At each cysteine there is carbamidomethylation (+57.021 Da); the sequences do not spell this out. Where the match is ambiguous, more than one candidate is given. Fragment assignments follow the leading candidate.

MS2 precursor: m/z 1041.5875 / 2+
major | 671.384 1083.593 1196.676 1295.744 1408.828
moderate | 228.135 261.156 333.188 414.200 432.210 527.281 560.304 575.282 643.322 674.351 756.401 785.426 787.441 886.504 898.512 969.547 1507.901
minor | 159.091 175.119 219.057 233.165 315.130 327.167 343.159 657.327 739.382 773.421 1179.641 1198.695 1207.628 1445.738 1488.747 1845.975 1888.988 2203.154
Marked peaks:
175.119	y1
333.188	y3
671.384	y6
785.426	y7
898.512	y8
969.547	y9
1083.593	y10
1196.676	y11
1295.744	y12
1408.828	y13
1507.901	y14
575.282	b5
674.351	b6
787.441	b7
886.504	b8
1179.641	y11-NH3
657.327	b6-NH3
233.165	a2
228.135	internal-QV
315.130	internal-ADQ
343.159	internal-DQV
414.200	internal-ADQV
Best candidate: FLADQVIVLNALNPQIASR 99%
Modifications: none; Formula: C94H156N26O27; Calculated mass: 2081.1633 Da; Precursor error: -1.4 ppm; Cleavages seen: 11 of 18; Stretches of unproven order: F1-Q5, P14-I16, A17-S18

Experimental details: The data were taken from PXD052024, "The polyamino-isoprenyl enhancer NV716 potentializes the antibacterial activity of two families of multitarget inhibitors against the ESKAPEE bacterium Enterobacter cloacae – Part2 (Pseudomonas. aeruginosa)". Sample from Pseudomonas aeruginosa BWHPSA046. Experimental condition: strain: PAO1; material: total cell lysate; extract: streptavidin enrichment of desthiobiotin-clicked proteins. Protease: trypsin. MS used: Q Exactive Plus. The software merged each recognised isotope cluster into one peak at charge 1.